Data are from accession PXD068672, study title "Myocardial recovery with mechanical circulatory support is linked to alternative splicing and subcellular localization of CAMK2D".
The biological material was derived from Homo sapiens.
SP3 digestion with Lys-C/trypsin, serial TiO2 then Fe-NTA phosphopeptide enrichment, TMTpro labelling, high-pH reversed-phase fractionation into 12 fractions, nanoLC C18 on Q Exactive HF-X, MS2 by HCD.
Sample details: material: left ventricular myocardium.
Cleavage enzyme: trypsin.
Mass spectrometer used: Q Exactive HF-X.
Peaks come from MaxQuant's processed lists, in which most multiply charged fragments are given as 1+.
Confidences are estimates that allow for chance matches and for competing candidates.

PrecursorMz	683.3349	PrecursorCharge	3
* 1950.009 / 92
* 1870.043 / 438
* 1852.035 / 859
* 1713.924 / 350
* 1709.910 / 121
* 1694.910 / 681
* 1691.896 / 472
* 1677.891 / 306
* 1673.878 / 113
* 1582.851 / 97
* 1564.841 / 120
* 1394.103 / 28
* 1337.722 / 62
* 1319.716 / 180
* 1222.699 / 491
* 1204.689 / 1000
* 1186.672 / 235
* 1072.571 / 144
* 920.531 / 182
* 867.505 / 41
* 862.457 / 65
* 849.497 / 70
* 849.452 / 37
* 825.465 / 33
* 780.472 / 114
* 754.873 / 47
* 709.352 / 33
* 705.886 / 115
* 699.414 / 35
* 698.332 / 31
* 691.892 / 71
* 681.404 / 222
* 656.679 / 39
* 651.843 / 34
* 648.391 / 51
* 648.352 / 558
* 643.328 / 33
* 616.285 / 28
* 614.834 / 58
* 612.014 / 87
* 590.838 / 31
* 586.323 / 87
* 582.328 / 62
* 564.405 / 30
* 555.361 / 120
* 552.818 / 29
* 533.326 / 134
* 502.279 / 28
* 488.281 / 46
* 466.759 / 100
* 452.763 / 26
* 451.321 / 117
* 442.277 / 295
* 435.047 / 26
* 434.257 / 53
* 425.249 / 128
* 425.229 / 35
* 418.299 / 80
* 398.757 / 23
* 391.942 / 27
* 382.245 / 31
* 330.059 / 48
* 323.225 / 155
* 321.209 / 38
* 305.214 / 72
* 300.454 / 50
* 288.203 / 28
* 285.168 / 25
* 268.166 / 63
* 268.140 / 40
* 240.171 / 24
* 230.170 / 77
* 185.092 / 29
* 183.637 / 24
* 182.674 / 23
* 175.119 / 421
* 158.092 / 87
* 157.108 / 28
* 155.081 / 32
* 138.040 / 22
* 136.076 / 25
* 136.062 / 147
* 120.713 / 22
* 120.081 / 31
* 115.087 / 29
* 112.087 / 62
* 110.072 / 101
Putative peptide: (tmtpro)-LDDQRAS(ph)VGS(ph)LPGLR
Reliability: very high, 99%
Next best: none
Modified residues: a TMTpro tag on the N-terminus, phosphorylation on S7 and phosphorylation on S10 | Formula: C74[13C]7H141N23[15N]2O32P2 | Monoisotopic mass: 2046.9825 Da | Precursor error: +0.2 ppm | Share of listed intensity explained: 27% | Cleavages seen: 9 of 14 | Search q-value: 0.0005 | Stretches of unproven order: Q4-R5, S7-S10, P12-G13
Assigned peaks:
| m/z | ion |
|---|---|
| 112.087 | Imm-R-NH3 |
| 157.108 | y1-H2O |
| 158.092 | y1-NH3 |
| 175.119 | y1 |
| 268.166 | int LPG |
| 288.203 | y2 |
| 305.214 | cleaved tag |
| 418.299 | b1 |
| 425.249 | y4-NH3 |
| 442.277 | y4 |
| 466.759 | b5²⁺ |
| 502.279 | b6²⁺ |
| 533.326 | b2 |
| 555.361 | y5 |
| 586.323 | b8-H3PO4²⁺ |
| 614.834 | b9-H3PO4²⁺ |
| 648.352 | b3 |
| 651.843 | y12-H3PO4²⁺ |
| 681.404 | y7-H3PO4 |
| 698.332 | b10-H3PO4²⁺ |
| 709.352 | y13-H3PO4²⁺ |
| 754.873 | b11-H3PO4²⁺ |
| 780.472 | y8-H3PO4 |
| 1072.571 | b7-H3PO4 |